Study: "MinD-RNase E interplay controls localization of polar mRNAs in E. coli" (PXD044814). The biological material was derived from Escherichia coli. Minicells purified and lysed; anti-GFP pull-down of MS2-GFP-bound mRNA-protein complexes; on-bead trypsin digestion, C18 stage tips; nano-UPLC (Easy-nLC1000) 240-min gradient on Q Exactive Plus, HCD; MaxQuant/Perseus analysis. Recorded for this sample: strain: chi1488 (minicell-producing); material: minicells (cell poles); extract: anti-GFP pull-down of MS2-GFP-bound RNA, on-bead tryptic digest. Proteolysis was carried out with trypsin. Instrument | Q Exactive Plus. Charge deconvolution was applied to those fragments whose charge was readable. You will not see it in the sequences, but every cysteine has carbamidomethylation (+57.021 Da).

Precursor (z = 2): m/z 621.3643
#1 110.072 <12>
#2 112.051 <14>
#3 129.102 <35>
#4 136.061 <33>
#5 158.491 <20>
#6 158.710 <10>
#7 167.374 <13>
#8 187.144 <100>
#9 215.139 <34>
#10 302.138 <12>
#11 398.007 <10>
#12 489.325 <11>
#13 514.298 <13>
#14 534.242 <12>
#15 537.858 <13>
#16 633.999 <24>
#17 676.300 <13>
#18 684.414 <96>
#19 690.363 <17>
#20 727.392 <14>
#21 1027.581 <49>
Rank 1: TIETIGPVKGAR
Assignment confidence: 60%
Alternatives: none
Measured neutral mass: 1240.714 Da
Ion assignments: a2 (187.144) | b2 (215.139) | y10(2+) (514.298) | y7 (684.414) | y10 (1027.581)